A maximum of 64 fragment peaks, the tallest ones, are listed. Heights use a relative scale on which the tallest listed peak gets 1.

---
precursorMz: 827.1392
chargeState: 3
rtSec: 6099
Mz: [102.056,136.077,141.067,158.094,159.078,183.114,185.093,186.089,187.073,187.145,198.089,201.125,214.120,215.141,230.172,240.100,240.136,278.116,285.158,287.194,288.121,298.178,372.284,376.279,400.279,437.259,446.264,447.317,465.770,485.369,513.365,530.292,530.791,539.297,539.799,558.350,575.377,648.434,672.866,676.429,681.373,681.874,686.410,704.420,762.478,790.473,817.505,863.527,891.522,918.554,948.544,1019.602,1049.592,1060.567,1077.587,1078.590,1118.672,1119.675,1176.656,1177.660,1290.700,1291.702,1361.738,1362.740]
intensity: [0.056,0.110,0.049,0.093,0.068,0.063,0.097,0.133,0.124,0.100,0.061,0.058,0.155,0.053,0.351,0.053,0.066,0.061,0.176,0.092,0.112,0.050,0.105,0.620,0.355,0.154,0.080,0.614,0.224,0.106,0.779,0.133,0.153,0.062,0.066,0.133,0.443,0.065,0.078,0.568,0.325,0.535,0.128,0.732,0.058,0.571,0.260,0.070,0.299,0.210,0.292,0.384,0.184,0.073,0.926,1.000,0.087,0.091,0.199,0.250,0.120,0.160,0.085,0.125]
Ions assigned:
376.279,y1+
447.317,y2+
575.377,y3+
704.420,y4+
817.505,y5+
918.554,y6+
1019.602,y7+
1118.672,y8+
287.194,b1+
400.279,b2+
513.365,b3+
676.429,b4+
790.473,b5+
891.522,b6+
948.544,b7+
1077.587,b8+
1176.656,b9+
1290.700,b10+
1361.738,b11+
558.350,y3-NH3+
686.410,y4-H2O+
1060.567,b8-NH3+
372.284,a2+
485.369,a3+
648.434,a4+
762.478,a5+
863.527,a6+
1049.592,a8+
141.067,internal-TG-H2O
158.094,internal-NA-CO
159.078,internal-TG
183.114,internal-VT-H2O
186.089,internal-NA
187.073,internal-GE
187.145,internal-TI-CO
201.125,internal-VT
214.120,internal-VN
215.141,internal-TI
278.116,internal-YN
285.158,internal-VNA
288.121,internal-TGE
102.056,immonium E
136.077,immonium Y
230.172,tag ion
1078.590,b8+ isotope
1119.675,y8+ isotope
1177.660,b9+ isotope
1291.702,b10+ isotope
1362.740,b11+ isotope
Likeliest peptide: (+229.16)-GLIYNTGEVNAVTTIEQAK(+229.16)
Confidence in the match: very strong, 99%
Mods: a TMT 6/10/11-plex tag on the N-terminus and a TMT 6/10/11-plex tag on K19
Chemical formula: C104[13C]8H185N25[15N]2O35
Cleavages seen: 18 of 18
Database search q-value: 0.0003
Source protein: ABC transporter substrate-binding protein (Dhaf_1947, B8FR72)
Location: 169-187
Species: Desulfitobacterium hafniense
Cleavage: one end was not made by the enzyme
Order taken from the database: none

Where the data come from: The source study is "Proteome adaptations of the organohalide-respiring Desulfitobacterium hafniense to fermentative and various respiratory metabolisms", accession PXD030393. The analysed material came from Desulfitobacterium hafniense DCB-2. Recorded for this sample: strain: DCB-2; material: cells; extract: OFF-Gel peptide fraction; fraction: 02. The protein sample was treated with trypsin for digestion. Instrument = Orbitrap Fusion Lumos; fragmentation = HCD.